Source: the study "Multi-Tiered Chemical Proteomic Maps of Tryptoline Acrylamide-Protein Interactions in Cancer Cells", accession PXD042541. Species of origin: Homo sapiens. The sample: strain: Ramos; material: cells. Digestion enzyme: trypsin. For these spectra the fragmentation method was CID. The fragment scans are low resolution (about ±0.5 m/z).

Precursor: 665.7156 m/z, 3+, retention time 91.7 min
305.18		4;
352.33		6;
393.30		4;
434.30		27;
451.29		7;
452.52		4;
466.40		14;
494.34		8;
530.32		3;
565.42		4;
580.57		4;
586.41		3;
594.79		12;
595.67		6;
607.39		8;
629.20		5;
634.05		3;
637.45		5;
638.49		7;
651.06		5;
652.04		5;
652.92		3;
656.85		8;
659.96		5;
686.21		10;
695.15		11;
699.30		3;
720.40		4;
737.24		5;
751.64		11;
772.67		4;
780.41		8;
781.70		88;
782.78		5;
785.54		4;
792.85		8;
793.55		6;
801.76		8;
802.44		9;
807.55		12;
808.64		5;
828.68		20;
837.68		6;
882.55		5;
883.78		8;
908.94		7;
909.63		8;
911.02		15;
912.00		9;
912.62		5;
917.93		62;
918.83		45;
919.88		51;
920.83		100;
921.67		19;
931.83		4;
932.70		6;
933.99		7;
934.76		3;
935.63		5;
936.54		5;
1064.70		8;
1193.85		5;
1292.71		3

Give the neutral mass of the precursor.
Evaluating 3 × (m/z − 1.00728) gives 1994.125 Da.

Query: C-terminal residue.
R (arginine).

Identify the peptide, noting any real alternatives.
  (+304.21)-ELRVEQESLLTAFR, near certain

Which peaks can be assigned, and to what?
y13 2+ 781.70, b1 434.30, b12-H2O 2+ 828.68, b13 2+ 911.02, b5 2+ 466.40, b7 2+ 594.79, y7 807.55, b9 2+ 695.15, b10 2+ 751.64, b9-H2O 2+ 686.21, b4 or b11 2+ 802.44, y9 1064.70, y4 494.34, y5 607.39, b12 2+ 837.68, y8 936.54, y7 isotope 808.64, y3 393.30, y2-NH3 305.18, y6 720.40, b4-NH3 785.54, y11 1292.71

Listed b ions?
b1, b5, b7, b9, b10, b12 and b13.

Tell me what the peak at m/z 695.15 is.
m/z 695.15: b9 2+, the first 9 residues (ELRVEQESL), charge 2+.

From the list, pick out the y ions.
y3, y4, y5, y6, y7, y8, y9, y11 and y13.

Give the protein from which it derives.
Ataxin-10 (ATXN10, Q9UBB4), residues 120 to 133.